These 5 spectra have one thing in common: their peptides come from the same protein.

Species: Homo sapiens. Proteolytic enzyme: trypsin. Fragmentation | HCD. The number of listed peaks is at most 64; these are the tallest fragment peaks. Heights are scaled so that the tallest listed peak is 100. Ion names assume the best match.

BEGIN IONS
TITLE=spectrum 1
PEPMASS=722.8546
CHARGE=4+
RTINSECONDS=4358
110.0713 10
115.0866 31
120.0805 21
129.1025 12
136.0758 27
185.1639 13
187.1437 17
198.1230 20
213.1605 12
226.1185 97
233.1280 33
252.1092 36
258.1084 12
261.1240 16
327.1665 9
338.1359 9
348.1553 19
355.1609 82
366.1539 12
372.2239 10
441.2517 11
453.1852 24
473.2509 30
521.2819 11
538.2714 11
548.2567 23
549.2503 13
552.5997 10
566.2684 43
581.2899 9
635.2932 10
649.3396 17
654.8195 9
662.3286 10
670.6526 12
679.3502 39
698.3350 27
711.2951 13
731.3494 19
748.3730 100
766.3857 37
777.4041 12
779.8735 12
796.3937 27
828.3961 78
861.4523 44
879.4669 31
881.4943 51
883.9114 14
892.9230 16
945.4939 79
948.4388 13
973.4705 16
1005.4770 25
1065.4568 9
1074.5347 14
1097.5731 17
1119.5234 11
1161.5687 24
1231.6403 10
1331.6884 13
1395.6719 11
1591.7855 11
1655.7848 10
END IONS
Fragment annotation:
* 521.2819 = y4
* 649.3396 = y5
* 777.4041 = y6
* 945.4939 = y8
* 473.2509 = y8^2
* 1074.5347 = y9
* 1161.5687 = y10
* 581.2899 = y10^2
* 654.8195 = y11^2
* 1395.6719 = y12
* 698.3350 = y12^2
* 779.8735 = y13^2
* 1655.7848 = y14
* 828.3961 = y14^2
* 552.5997 = y14^3
* 892.9230 = y15^2
* 1005.4770 = y17^2
* 670.6526 = y17^3
* 252.1092 = b2
* 366.1539 = b3
* 453.1852 = b4
* 566.2684 = b5
* 679.3502 = b6
* 766.3857 = b7
* 879.4669 = b8
* 129.1025 = y1-H2O
* 881.4943 = y8-CH4SO
* 441.2517 = y8-CH4SO^2
* 1097.5731 = y10-CH4SO
* 1591.7855 = y14-CH4SO
* 796.3937 = y14-CH4SO^2
* 883.9114 = y15-H2O^2
* 948.4388 = y16-NH3^2
* 973.4705 = y17-CH4SO^2
* 548.2567 = b5-H2O
* 662.3286 = b6-NH3
* 748.3730 = b7-H2O
* 861.4523 = b8-H2O
* 538.2714 = a5
* 198.1230 = internal PQ-CO
* 226.1185 = internal PQ
* 233.1280 = internal PY-CO
* 258.1084 = internal QE
* 261.1240 = internal PY
* 348.1553 = internal PYS
* 355.1609 = internal PQE
* 711.2951 = internal PYSFSE
* 110.0713 = immonium H
* 120.0805 = immonium F
* 136.0758 = immonium Y
Proposed peptide: NHNSLLSLPQEPYSFSEPAQQAM(+15.99)RK
Estimated confidence: firm

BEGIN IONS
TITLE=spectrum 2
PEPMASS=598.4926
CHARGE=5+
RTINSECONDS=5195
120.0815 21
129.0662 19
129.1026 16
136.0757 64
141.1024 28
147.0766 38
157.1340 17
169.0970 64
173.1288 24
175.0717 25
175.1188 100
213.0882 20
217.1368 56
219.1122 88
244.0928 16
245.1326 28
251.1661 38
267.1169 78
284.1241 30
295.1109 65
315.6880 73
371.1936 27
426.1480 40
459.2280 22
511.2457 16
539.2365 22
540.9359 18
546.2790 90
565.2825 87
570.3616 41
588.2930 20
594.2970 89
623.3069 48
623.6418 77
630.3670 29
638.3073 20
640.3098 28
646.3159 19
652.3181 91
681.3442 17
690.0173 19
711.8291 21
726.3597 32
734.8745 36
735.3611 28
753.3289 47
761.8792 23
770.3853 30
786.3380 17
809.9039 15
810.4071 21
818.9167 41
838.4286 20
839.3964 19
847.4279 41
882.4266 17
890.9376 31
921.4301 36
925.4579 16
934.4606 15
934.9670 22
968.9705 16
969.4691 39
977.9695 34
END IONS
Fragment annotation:
* 175.1188 = y1
* 251.1661 = y4^2
* 630.3670 = y5
* 315.6880 = y5^2
* 734.8745 = y12^2
* 770.3853 = y13^2
* 818.9167 = y14^2
* 546.2790 = y14^3
* 847.4279 = y15^2
* 565.2825 = y15^3
* 890.9376 = y16^2
* 594.2970 = y16^3
* 934.4606 = y17^2
* 623.3069 = y17^3
* 977.9695 = y18^2
* 652.3181 = y18^3
* 690.0173 = y19^3
* 295.1109 = b2
* 426.1480 = b3
* 539.2365 = b4
* 638.3073 = b5
* 753.3289 = b6
* 921.4301 = b8
* 726.3597 = y12-NH3^2
* 761.8792 = y13-NH3^2
* 809.9039 = y14-H2O^2
* 810.4071 = y14-NH3^2
* 838.4286 = y15-H2O^2
* 882.4266 = y16-NH3^2
* 925.4579 = y17-H2O^2
* 968.9705 = y18-H2O^2
* 969.4691 = y18-NH3^2
* 267.1169 = a2
* 129.0662 = internal AG
* 141.1024 = internal PA-CO
* 147.0766 = internal SS-CO
* 169.0970 = internal PA
* 175.0717 = internal SS
* 213.0882 = internal DP
* 217.1368 = internal MI-CO
* 245.1326 = internal MI
* 284.1241 = internal DPA
* 459.2280 = internal MIVD
* 136.0757 = immonium Y
* 623.6418 = y17^3 isotope
* 934.9670 = y17^2 isotope
Proposed peptide: YMMIVDPAISSSGPAGSYRPYDEGLRR
Estimated confidence: firm

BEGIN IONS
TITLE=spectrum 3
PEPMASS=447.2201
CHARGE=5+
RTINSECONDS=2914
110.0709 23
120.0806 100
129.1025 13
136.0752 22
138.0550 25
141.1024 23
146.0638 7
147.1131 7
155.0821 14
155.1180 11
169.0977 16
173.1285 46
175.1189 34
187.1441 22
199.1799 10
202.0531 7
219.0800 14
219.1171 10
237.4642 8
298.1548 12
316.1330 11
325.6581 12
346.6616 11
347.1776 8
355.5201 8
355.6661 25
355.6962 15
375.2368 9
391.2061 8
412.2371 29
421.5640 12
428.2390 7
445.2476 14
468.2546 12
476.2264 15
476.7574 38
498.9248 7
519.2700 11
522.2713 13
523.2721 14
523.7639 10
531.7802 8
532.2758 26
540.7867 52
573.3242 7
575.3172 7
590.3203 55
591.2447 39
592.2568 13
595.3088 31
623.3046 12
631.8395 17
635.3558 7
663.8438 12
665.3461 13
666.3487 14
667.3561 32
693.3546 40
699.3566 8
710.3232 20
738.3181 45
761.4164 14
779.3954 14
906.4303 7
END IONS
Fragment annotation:
* 175.1189 = y1
* 573.3242 = y5
* 355.6962 = y6^2
* 237.4642 = y6^3
* 412.2371 = y7^2
* 476.7574 = y8^2
* 540.7867 = y9^2
* 590.3203 = y10^2
* 663.8438 = y11^2
* 699.3566 = y12^2
* 498.9248 = y13^3
* 476.2264 = b4
* 591.2447 = b5
* 738.3181 = b6
* 428.2390 = y4-NH3
* 693.3546 = y6-NH3
* 347.1776 = y6-NH3^2
* 531.7802 = y9-H2O^2
* 532.2758 = y9-NH3^2
* 631.8395 = y11-CH4SO^2
* 667.3561 = y12-CH4SO^2
* 710.3232 = a6
* 141.1024 = internal PA-CO
* 169.0977 = internal PA
* 219.0800 = internal AM(+15.99)
* 316.1330 = internal PAM(+15.99)
* 110.0709 = immonium H
* 120.0806 = immonium F
Proposed peptide: DGFRDFPAM(+15.99)VQELHQGGRR
Estimated confidence: firm

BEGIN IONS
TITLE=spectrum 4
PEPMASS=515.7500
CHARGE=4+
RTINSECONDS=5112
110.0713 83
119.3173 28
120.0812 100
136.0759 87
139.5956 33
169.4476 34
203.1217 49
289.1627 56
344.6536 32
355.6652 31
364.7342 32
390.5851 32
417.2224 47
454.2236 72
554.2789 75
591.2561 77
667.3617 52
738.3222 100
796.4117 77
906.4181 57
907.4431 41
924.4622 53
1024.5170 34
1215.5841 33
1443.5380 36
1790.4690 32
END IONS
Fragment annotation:
* 289.1627 = y3
* 417.2224 = y4
* 554.2789 = y5
* 667.3617 = y6
* 796.4117 = y7
* 924.4622 = y8
* 591.2561 = b5
* 738.3222 = b6
* 906.4181 = b8
* 907.4431 = y8-NH3
* 454.2236 = y8-NH3^2
* 110.0713 = immonium H
* 120.0812 = immonium F
Proposed peptide: DGFRDFPAMVQELHQGGR
Estimated confidence: firm

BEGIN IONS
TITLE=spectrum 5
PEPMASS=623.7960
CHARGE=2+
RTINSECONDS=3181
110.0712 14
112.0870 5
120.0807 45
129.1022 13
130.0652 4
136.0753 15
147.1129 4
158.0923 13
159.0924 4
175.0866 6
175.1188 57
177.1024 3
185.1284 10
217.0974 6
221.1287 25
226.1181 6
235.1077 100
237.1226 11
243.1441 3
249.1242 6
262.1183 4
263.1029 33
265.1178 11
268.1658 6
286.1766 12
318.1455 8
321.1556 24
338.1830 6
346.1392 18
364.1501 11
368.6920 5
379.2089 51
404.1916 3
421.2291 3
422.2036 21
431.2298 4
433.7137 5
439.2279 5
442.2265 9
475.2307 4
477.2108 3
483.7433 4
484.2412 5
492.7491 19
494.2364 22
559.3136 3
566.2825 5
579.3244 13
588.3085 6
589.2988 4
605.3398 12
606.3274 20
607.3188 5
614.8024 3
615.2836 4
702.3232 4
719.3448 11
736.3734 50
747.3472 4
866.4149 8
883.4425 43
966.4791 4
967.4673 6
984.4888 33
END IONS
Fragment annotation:
* 175.1188 = y1
* 379.2089 = y3
* 494.2364 = y4
* 736.3734 = y6
* 368.6920 = y6^2
* 883.4425 = y7
* 442.2265 = y7^2
* 984.4888 = y8
* 492.7491 = y8^2
* 566.2825 = y9^2
* 263.1029 = b2
* 364.1501 = b3
* 158.0923 = y1-NH3
* 477.2108 = y4-NH3
* 719.3448 = y6-NH3
* 866.4149 = y7-NH3
* 433.7137 = y7-NH3^2
* 966.4791 = y8-H2O
* 967.4673 = y8-NH3
* 483.7433 = y8-H2O^2
* 346.1392 = b3-H2O
* 235.1077 = a2
* 615.2836 = precursor-NH3^2
* 221.1287 = internal FT-CO
* 243.1441 = internal NK
* 249.1242 = internal FT
* 262.1183 = internal FN
* 112.0870 = immonium R-NH3
* 120.0807 = immonium F
Proposed peptide: DFTFNKDGFR
Estimated confidence: firm

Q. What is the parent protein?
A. Lysosomal alpha-glucosidase (GAA, P10253).

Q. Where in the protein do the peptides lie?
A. DFTFNKDGFR (413-422), DGFRDFPAMVQELHQGGR (419-436), DGFRDFPAMVQELHQGGRR (419-437), YMMIVDPAISSSGPAGSYRPYDEGLRR (438-464), NHNSLLSLPQEPYSFSEPAQQAMRK (673-697).

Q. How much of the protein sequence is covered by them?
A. Residues covered: 77; residues in the protein: 952; coverage: 8%.